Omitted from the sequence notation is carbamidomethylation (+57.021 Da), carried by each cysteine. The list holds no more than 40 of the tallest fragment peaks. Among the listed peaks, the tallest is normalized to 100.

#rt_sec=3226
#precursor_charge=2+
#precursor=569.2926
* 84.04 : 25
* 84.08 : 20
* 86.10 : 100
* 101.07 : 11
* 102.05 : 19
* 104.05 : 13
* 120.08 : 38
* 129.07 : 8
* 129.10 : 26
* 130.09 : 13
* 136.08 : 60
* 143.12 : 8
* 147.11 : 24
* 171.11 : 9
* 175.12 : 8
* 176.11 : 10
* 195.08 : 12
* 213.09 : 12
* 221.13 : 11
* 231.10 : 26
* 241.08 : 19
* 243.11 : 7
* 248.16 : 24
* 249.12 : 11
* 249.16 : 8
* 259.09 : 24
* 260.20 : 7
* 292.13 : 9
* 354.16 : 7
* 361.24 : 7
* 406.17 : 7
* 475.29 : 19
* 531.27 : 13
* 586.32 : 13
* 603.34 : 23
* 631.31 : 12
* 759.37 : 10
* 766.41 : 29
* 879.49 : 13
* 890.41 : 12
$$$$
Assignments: y1 at 147.11; y2 at 248.16; y3 at 361.24; y4 at 475.29; y5 at 603.34; y6 at 766.41; y7 at 879.49; b2 at 259.09; y1-18 at 129.10; y1-17 at 130.09; y5-17 at 586.32; b2-18 at 241.08; b3-18 at 354.16; a1 at 102.05; a2 at 231.10; int QN at 243.11; int YQ at 292.13; int YQN at 406.17; E-18 immonium at 84.04; K-17 immonium at 84.08; L/I immonium at 86.10; Q immonium at 101.07; Y immonium at 136.08
Candidate sequences:
1. EELYQNLTK: 99%
Elemental formula: C50H80N12O18
Mass error: -0.6 ppm
Bond coverage: 7 of 8
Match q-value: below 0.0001
Protein: Spectrin alpha chain, non-erythrocytic 1 (SPTAN1, A0A671Y1K4)
Observed mass: 1136.571 Da

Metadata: The sample was sourced from Sparus aurata. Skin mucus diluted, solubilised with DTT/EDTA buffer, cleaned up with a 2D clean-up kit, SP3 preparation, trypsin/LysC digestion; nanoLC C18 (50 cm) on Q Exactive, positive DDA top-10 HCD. The sample: material: skin mucus; treatment: repeated net-handling. Enzyme: trypsin. For these measurements the instrument was Q Exactive.